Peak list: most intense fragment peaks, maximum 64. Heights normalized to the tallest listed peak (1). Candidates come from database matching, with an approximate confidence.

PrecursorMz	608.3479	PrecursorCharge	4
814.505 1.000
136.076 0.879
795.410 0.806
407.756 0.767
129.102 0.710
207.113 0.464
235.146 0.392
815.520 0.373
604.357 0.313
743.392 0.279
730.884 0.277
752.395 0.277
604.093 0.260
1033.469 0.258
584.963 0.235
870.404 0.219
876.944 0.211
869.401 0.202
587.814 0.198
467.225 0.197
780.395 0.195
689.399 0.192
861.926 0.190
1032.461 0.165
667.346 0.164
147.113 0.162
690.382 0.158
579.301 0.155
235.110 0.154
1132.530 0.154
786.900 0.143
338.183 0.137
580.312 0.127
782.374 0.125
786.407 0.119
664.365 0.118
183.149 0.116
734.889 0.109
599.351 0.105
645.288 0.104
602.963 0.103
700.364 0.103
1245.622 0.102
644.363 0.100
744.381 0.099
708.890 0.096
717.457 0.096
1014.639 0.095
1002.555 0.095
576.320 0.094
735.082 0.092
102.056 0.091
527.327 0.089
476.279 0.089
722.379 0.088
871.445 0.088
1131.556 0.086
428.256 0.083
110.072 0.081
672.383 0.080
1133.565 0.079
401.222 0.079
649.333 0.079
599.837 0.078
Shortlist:
  KVANYIKENNLESIPIKELSK 99%
Formula: C109H184N28O34 | Calculated mass: 2429.3530 Da | Precursor error: +3.9 ppm | Backbone bonds with an ion: 12 of 20 | Source protein: Phenylalanine--tRNA ligase alpha subunit (pheS, Q6LX56) | Protein positions: 77-97 | Measured neutral mass: 2429.362 Da | Residues the ladder does not order: K1-V2, A3-Y5, K7-N10, E18-S20
Labelled peaks: 102.056 (imm(E)); 129.102 (y1-18); 136.076 (imm(Y)); 147.113 (y1); 407.756 (y7^2); 476.279 (y4); 576.320 (b5); 579.301 (b10-17^2); 587.814 (b10^2); 604.093 (precursor-17^4); 604.357 (y5); 644.363 (b11^2); 672.383 (b6-17); 689.399 (b6); 700.364 (b12-17^2); 708.890 (b12^2); 717.457 (y6); 735.082 (y19^3); 743.392 (b13-18^2); 752.395 (b13^2); 814.505 (y7); 1014.639 (y9)
Further peaks fit a co-eluting peptide: VYGEKLVYSDSIEYR (3+, m/z 607.64): 338.183 (y2); 467.225 (y3); 580.312 (y4); 667.346 (y5); 690.382 (b6); 782.374 (y6); 869.401 (y7)

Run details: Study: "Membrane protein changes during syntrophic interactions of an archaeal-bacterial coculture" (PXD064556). Species listed for the study: Nitratidesulfovibrio vulgaris str. Hildenborough and Methanococcus maripaludis S2. Recorded for this sample: treatment: monoculture; material: whole cells; medium: CCMA medium, anaerobic, 37 °C; time: stationary phase. Proteins were digested with trypsin. MS instrument: Orbitrap Exploris 480 | fragmentation: HCD.